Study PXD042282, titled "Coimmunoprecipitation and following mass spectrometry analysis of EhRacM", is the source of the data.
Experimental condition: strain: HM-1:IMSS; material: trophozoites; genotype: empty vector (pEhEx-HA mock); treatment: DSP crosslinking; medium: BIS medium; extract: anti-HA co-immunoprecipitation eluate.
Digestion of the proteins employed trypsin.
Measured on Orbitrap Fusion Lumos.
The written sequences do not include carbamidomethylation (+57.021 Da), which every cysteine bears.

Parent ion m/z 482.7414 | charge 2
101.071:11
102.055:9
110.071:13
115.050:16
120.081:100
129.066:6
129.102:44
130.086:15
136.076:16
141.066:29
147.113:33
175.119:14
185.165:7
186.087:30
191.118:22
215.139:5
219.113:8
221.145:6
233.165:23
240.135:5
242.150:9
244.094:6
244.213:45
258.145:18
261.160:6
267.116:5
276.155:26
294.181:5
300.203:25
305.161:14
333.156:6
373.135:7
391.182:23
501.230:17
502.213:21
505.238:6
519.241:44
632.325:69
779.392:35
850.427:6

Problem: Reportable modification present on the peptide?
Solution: No, none.

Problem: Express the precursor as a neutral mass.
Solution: The calculation (m/z − 1.00728) × 2 returns 963.468 Da.

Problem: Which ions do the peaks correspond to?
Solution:
147.113,y1+ +K
276.155,y2+ +E
391.182,y3+ +D
519.241,y4+ +Q
632.325,y5+ +I
779.392,y6+ +F
850.427,y7+ +A
115.050,b2+ +GG
186.087,b3+ +A
333.156,b4+ +F
129.102,y1-H2O+
130.086,y1-NH3+
258.145,y2-H2O+
501.230,y4-H2O+
502.213,y4-NH3+
305.161,a4+
129.066,int. GA
191.118,int. AF-CO
219.113,int. AF
233.165,int. FI-CO
242.150,int. IQ
244.094,int. QD
261.160,int. FI
373.135,int. QDE
101.071,Imm-Q
102.055,Imm-E
120.081,Imm-F

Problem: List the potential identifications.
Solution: GGAFIQDEK
Est. probability: 99%

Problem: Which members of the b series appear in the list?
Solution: b2, b3 and b4.

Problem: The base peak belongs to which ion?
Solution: At m/z 120.081: Imm-F, corresponding to the immonium ion of phenylalanine.